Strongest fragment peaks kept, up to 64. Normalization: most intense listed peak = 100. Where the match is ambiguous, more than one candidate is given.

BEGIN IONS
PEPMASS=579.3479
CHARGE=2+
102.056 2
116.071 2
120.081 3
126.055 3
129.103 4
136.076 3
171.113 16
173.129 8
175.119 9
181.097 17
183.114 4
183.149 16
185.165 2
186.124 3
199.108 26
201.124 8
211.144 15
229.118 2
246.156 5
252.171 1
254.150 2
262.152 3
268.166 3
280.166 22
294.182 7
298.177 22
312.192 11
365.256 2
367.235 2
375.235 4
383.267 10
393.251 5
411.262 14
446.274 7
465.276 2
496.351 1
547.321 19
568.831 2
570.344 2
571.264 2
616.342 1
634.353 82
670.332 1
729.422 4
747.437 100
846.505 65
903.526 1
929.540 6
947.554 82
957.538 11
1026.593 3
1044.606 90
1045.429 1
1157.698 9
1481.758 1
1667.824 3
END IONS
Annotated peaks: 175.12 is y1 +R; 262.15 is y2 +S; 375.24 is y3 +L; 446.27 is y4 +A; 547.32 is y5 +T; 634.35 is y6 +S; 747.44 is y7 +L; 846.51 is y8 +V; 947.55 is y9 +T; 1044.61 is y10 +P; 211.14 is b2 +IP; 312.19 is b3 +T; 411.26 is b4 +V; 616.34 is y6-H2O; 729.42 is y7-H2O; 929.54 is y9-H2O; 465.28 is y9-H2O²⁺; 1026.59 is y10-H2O; 294.18 is b3-H2O; 393.25 is b4-H2O; 183.15 is a2; 383.27 is a4; 570.34 is precursor-H2O²⁺; 1157.70 is precursor; 171.11 is int PT-CO; 173.13 is int TV-CO; 181.10 is int PT-H2O; 183.11 is int TV-H2O; 199.11 is int PT; 201.12 is int TV; 280.17 is int PTV-H2O; 298.18 is int PTV
Likeliest peptide: IPTVLSTALSR 0.99
Elemental formula: C51H92N14O16
Monoisotopic mass: 1156.6816 Da
Source protein: Paraflagellar rod component (Tb06.4F7.140, Q586B2)
Species: Trypanosoma brucei
Observed mass: 1156.681 Da

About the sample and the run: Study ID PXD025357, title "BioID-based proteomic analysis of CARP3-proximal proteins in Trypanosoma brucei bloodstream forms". Sample: Trypanosoma brucei. Sample conditions: material: cells; time: bloodstream form. Digested with trypsin. Instrument = Q Exactive. Where isotope peaks gave a fragment's charge, it was converted to its singly charged m/z.